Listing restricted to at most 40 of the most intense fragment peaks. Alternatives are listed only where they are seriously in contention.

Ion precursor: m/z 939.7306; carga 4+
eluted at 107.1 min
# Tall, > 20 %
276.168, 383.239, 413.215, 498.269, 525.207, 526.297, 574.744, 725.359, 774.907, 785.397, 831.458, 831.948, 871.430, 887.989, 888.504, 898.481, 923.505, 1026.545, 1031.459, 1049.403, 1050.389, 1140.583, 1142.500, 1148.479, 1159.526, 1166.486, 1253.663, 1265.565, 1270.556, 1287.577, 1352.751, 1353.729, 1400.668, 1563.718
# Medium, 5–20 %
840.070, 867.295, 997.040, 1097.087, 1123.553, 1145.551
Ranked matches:
1. FKDLGEENFK[Carboxymethyl]ALVLIAFAQYLQQC[Carbamidomethyl]PFEDHVK - 25%
2. FK[Carboxymethyl]DLGEENFKALVLIAFAQYLQQC[Carbamidomethyl]PFEDHVK - 5%
Observed mass: 3754.893 Da
Assigned peaks under the best match: b2 = 276.168; y3 = 383.239; y4 = 498.269; b14(2+) = 831.948; y7 = 871.430; y8 = 1031.459; b19(2+) = 1097.087; y9-NH3 = 1142.500; y9 = 1159.526; y10-NH3 = 1270.556; y10 = 1287.577; y11 = 1400.668; y12 = 1563.718

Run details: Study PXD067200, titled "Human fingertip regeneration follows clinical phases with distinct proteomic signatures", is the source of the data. Species sampled: Homo sapiens. Sample conditions: material: wound fluid; clinical group: fingertip amputation wound; treatment: silicone finger cap. Enzyme used for proteolysis: trypsin. The instrument was Q Exactive HF.